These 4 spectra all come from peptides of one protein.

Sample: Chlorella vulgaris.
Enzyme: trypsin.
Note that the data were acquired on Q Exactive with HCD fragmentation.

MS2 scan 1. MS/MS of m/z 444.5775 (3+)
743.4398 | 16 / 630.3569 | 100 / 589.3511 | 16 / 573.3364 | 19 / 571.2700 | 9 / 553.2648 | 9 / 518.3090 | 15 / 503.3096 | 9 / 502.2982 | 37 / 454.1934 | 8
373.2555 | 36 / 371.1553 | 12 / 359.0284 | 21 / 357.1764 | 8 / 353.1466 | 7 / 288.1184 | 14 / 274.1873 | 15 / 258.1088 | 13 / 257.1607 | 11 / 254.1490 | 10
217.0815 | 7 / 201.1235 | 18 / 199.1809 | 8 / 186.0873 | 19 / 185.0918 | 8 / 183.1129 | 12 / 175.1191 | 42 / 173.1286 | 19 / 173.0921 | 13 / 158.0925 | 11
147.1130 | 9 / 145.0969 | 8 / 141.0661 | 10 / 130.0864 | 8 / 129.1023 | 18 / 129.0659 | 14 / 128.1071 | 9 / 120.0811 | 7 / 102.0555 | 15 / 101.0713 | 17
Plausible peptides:
1. VTADTTLGAEVVR (0.99)
Peak assignments: 101.07 (int(GA-CO)), 102.06 (immonium E), 129.07 (int(GA)), 145.10 (int(TA-CO)), 158.09 (y(1)-NH3), 173.09 (int(TA)), 173.13 (a(2)), 175.12 (y(1)), 183.11 (b(2)-H2O), 201.12 (b(2)), 217.08 (int(DT)), 254.15 (b(3)-H2O), 257.16 (y(2)-NH3), 258.11 (int(GAE)), 274.19 (y(2)), 288.12 (int(TAD)), 357.18 (int(GAEV)), 373.26 (y(3)), 502.30 (y(4)), 571.27 (b(6)-H2O), 573.34 (y(5)), 630.36 (y(6)), 743.44 (y(7))

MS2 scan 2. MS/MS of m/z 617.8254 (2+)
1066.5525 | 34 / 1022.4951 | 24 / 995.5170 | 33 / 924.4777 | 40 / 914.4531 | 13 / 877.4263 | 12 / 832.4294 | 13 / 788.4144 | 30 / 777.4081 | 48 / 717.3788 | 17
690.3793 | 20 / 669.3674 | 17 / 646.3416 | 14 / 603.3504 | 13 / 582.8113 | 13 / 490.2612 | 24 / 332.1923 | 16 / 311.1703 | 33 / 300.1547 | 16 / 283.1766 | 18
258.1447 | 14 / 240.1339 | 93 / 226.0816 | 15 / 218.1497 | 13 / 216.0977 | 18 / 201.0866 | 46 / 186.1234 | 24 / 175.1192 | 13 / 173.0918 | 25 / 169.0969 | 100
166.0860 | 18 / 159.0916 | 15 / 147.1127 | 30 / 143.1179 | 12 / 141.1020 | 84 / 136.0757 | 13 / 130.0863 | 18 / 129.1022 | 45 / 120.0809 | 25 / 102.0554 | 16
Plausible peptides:
1. APAAFSSLGTNAK (0.99)
Peak assignments: 120.08 (immonium F), 129.10 (y(1)-H2O), 130.09 (y(1)-NH3), 141.10 (a(2)), 147.11 (y(1)), 169.10 (b(2)), 216.10 (int(TN)), 218.15 (y(2)), 240.13 (b(3)), 258.14 (int(SLG)), 283.18 (a(4)), 311.17 (b(4)), 332.19 (y(3)), 490.26 (y(5)), 603.35 (y(6)), 690.38 (y(7)), 777.41 (y(8)), 924.48 (y(9)), 995.52 (y(10)), 1066.55 (y(11))
Looks chimeric with: AEVM(ox)AALDAAEK (2+), giving 201.09 (b(2)), 300.15 (b(3)), 646.34 (y(6)), 717.38 (y(7)), 788.41 (y(8))

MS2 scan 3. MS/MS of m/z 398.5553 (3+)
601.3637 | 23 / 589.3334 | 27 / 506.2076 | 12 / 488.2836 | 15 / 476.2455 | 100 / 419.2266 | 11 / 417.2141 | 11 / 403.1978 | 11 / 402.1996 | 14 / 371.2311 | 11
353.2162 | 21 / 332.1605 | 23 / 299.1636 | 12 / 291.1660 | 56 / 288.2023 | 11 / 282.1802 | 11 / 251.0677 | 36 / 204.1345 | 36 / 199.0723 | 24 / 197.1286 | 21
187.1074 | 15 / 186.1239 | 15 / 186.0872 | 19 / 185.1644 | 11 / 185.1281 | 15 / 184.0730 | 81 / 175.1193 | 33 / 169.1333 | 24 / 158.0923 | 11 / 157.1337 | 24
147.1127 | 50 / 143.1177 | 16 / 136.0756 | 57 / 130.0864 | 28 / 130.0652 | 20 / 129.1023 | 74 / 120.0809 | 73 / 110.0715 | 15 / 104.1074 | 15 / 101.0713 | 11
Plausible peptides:
1. YSVLAALGQSGK (0.99)
Peak assignments: 101.07 (immonium Q), 129.10 (y(1)-H2O), 130.09 (y(1)-NH3), 136.08 (immonium Y), 147.11 (y(1)), 186.12 (y(2)-H2O), 187.11 (y(2)-NH3), 204.13 (y(2)), 291.17 (y(3)), 332.16 (b(3)-H2O), 371.23 (int(SVLA)), 402.20 (y(4)-NH3), 419.23 (y(4)), 476.25 (y(5)), 589.33 (y(6))

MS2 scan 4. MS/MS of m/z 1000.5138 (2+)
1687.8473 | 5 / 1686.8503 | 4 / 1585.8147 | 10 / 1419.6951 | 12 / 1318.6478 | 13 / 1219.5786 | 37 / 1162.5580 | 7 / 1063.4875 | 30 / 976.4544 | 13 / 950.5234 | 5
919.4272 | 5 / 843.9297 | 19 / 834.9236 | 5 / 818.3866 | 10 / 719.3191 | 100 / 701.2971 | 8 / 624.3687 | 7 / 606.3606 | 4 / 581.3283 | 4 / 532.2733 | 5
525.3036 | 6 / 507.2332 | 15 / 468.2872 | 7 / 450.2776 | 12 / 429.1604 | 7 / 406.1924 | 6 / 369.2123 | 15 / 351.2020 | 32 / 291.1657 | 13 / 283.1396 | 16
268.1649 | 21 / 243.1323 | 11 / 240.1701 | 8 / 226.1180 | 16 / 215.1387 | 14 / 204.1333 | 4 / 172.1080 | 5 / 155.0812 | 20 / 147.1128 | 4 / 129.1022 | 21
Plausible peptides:
1. ELAPGLTVGVSGTVPDTDSGK (0.99)
Peak assignments: 129.10 (y(1)-H2O), 147.11 (y(1)), 155.08 (int(PG)), 204.13 (y(2)), 215.14 (a(2)), 226.12 (int(APG)), 243.13 (b(2)), 268.16 (int(PGL)), 291.17 (y(3)), 369.21 (int(PGLT)), 406.19 (y(4)), 429.16 (int(PDTD)), 525.30 (int(PGLTVG)), 581.33 (b(6)), 719.32 (y(7)), 818.39 (y(8)), 834.92 (y(18)-H2O 2+), 843.93 (y(18) 2+), 919.43 (y(9)), 976.45 (y(10)), 1063.49 (y(11)), 1162.56 (y(12)), 1219.58 (y(13)), 1318.65 (y(14)), 1419.70 (y(15)), 1686.85 (y(18)), 1687.85 (y(18) iso1)

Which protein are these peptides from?
Uncharacterized protein (D9Q98_002867, A0A9D4TUC4).

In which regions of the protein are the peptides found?
APAAFSSLGTNAK (2-14), YSVLAALGQSGK (67-78), ELAPGLTVGVSGTVPDTDSGK (87-107), VTADTTLGAEVVR (191-203).

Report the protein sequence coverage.
Sequence coverage is 21% (59 of 275 residues).